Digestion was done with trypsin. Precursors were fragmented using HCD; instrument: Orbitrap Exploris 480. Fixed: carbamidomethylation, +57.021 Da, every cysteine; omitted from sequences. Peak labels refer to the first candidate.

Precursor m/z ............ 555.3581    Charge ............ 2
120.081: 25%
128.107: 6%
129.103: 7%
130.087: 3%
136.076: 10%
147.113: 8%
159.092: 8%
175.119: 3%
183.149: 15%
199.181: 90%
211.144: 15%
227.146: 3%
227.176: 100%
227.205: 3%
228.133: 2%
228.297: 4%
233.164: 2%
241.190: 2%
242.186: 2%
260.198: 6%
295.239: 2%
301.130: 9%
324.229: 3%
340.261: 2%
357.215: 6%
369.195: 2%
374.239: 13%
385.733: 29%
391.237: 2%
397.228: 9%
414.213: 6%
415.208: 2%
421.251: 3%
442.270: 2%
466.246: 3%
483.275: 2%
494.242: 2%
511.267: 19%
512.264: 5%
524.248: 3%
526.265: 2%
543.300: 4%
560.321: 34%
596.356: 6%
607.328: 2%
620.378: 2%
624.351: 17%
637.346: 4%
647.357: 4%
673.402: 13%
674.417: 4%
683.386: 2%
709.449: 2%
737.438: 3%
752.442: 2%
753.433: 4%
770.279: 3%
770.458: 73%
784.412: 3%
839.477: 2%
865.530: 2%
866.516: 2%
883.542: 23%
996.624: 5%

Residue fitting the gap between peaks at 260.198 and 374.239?
The distance between the peaks is 114.041, which fits the residue mass of asparagine (N), 114.043.

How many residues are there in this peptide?
It contains 9 residues.

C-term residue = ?
That is lysine (K).

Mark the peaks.
129.103	y1-H2O
130.087	y1-NH3
147.113	y1
159.092	Imm-W
183.149	internal-LP-CO
199.181	a2
211.144	internal-LP
227.176	b2
228.133	internal-NL
242.186	y2-H2O
260.198	y2
301.130	internal-WN
324.229	internal-LLP
340.261	b3
357.215	y3-NH3
374.239	y3
385.733	y6++
414.213	internal-IWN
442.270	y7++
511.267	internal-PIWN
543.300	y4-NH3
560.321	y4
624.351	internal-PIWNL
673.402	y5
753.433	y6-NH3
770.458	y6
866.516	y7-NH3
883.542	y7
996.624	y8

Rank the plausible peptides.
ILLPIWNLK
Certainty: high, 99%

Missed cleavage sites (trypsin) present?
Count: 0.

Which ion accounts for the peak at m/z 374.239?
For m/z 374.239, the assignment is y3: the last 3 residues (NLK), charge 1+.